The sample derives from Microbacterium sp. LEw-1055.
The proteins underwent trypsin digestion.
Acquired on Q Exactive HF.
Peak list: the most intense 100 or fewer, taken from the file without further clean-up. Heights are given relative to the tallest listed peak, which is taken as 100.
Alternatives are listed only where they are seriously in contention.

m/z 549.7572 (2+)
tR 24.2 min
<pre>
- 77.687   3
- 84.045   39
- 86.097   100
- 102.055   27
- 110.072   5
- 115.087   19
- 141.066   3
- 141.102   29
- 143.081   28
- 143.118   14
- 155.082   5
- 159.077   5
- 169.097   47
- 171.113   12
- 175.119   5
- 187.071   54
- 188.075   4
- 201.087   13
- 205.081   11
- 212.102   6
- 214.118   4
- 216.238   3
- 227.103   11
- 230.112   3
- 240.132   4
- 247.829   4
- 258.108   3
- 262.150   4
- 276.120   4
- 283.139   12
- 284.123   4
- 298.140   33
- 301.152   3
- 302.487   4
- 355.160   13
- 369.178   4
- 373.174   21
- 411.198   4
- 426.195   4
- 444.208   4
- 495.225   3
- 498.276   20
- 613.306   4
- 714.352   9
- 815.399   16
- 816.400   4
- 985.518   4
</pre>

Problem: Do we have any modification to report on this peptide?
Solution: None to report.

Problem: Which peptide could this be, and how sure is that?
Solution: AAASAGPEAPAEG
Est. probability: 99%

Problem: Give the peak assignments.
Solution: 187.07 y(2)-H2O | 84.05 E-H2O immonium | 298.14 internal-PEA | 143.08 b(2) | 102.06 E immonium | 373.17 y(4) | 115.09 a(2) | 355.16 y(4)-H2O | 283.14 b(4)-H2O | 205.08 y(2) | 212.10 internal-AAS-H2O | 214.12 b(3) | 188.08 y(2)-H2O M+1 | 284.12 internal-GPE | 426.20 y(5)-H2O | 276.12 y(3) | 369.18 internal-EAPA | 444.21 y(5) | 411.20 b(6)-H2O | 240.13 internal-APA | 258.11 y(3)-H2O | 301.15 b(4) | 230.11 internal-AAS
Probable co-eluting peptide: LGITTDHVSR (2+), giving 171.11 b(2) | 175.12 y(1) | 262.15 y(2) | 498.28 y(4) | 613.31 y(5) | 714.35 y(6) | 815.40 y(7)